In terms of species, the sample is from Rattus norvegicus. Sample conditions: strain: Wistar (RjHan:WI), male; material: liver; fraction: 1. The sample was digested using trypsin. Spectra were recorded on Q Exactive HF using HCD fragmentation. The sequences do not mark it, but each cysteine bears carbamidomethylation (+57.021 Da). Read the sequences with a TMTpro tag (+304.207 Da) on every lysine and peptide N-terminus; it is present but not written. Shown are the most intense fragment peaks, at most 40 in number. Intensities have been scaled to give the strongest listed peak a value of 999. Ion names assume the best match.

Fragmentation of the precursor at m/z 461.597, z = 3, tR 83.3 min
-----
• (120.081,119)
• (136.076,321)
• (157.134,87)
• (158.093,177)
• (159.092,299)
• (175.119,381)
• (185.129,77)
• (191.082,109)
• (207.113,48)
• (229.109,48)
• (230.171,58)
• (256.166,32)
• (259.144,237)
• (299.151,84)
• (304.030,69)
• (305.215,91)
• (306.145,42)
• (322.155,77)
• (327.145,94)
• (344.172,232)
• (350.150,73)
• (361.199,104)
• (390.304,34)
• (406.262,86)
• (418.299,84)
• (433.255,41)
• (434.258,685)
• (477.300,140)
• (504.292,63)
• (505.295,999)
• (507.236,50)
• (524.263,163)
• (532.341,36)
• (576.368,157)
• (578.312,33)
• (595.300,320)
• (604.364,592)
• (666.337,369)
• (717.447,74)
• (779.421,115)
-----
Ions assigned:
175.119: y1 +R
361.199: y2 +W
524.263: y3 +Y
595.300: y4 +A
666.337: y5 +A
779.421: y6 +L
434.258: b1 +E
505.295: b2 +A
604.364: b3 +V
717.447: b4 +L
158.093: y1-17
344.172: y2-17
507.236: y3-17
406.262: a1
477.300: a2
576.368: a3
157.134: int. LA-28
185.129: int. LA
256.166: int. LAA
306.145: int. AAY
322.155: int. YW-28
350.150: int. YW
136.076: Imm-Y
159.092: Imm-W
305.215: cleaved tag
Peptide: EAVLAAYWR (0.99)
Mods: only the fixed ones; Formula: C59[13C]7H100N14[15N]2O16; Calculated monoisotopic mass: 1381.7679 Da; Backbone bonds with an ion: 8 of 8; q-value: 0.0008; Measured neutral mass: 1381.769 Da